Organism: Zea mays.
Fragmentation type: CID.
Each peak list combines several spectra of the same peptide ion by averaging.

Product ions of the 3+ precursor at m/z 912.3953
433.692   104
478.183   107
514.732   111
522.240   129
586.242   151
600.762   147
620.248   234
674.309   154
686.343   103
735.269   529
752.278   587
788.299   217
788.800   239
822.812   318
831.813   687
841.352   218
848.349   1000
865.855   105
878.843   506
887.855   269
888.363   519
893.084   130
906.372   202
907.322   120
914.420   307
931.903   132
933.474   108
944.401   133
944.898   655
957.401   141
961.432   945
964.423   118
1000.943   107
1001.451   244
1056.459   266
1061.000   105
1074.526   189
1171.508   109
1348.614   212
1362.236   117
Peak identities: [(586.242, "b9 2+"), (620.248, "y6"), (674.309, "y13 2+"), (735.269, "y7"), (752.278, "b12 2+"), (822.812, "b14-NH3 2+"), (831.813, "y16-NH3 2+"), (848.349, "y8"), (878.843, "b15-H2O 2+"), (887.855, "b15 2+"), (888.363, "b15 2+ isotope"), (906.372, "prec-H2O 3+"), (944.401, "b16 2+"), (957.401, "b7"), (961.432, "y9"), (1000.943, "b17 2+"), (1001.451, "b17 2+ isotope"), (1056.459, "b8"), (1074.526, "y10"), (1171.508, "b9")]
Best match: LHFHDC[+57.0215]FVN[+0.9840]GC[+57.0215]DASILLDGDDGEK (90%)
Calculated monoisotopic mass: 2734.1639 Da | Intensity explained: 68% | Cleavages seen: 10 of 23